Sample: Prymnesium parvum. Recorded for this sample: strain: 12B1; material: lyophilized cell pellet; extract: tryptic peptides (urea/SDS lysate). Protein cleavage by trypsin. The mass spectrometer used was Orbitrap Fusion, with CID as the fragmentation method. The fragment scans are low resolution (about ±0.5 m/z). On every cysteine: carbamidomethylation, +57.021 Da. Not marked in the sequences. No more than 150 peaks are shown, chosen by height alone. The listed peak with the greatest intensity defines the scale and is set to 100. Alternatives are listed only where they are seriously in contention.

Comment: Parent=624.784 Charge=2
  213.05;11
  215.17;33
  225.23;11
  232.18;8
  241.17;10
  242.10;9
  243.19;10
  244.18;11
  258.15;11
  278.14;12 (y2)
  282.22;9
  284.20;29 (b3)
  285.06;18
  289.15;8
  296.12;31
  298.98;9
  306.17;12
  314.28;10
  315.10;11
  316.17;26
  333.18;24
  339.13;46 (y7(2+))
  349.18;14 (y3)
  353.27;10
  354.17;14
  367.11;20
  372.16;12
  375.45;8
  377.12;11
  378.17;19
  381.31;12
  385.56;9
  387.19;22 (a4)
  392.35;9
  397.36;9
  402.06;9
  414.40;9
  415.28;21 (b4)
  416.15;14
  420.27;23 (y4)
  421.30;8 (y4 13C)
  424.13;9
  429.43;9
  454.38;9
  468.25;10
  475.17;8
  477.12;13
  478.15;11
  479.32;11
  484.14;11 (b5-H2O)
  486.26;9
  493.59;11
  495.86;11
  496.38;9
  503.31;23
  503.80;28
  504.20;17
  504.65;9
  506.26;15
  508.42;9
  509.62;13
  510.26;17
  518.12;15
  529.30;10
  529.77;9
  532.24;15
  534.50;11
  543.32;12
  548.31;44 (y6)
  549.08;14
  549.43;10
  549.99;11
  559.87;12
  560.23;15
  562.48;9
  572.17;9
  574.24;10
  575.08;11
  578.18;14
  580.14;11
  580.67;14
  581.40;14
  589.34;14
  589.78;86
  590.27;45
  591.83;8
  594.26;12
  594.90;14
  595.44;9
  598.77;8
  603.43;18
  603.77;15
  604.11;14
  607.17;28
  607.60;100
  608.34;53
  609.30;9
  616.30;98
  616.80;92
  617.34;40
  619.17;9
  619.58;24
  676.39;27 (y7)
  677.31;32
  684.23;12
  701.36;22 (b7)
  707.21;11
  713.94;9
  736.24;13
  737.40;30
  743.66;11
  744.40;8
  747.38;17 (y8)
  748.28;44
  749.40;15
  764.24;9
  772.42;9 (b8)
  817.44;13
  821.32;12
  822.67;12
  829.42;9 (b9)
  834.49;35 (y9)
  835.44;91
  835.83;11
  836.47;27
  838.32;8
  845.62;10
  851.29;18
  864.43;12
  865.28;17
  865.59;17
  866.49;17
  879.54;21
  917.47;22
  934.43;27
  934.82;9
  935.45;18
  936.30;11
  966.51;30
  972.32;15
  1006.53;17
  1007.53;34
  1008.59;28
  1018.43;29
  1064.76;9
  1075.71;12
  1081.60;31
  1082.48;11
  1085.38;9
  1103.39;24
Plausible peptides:
1. APDMSAQAGAAMK (99%)
Mods: none
Intensity explained: 13%
Bonds covered: 9 of 12
Species: Prymnesium parvum
Measured neutral mass: 1247.553 Da
Order taken from the database: A1-D3, M12-K13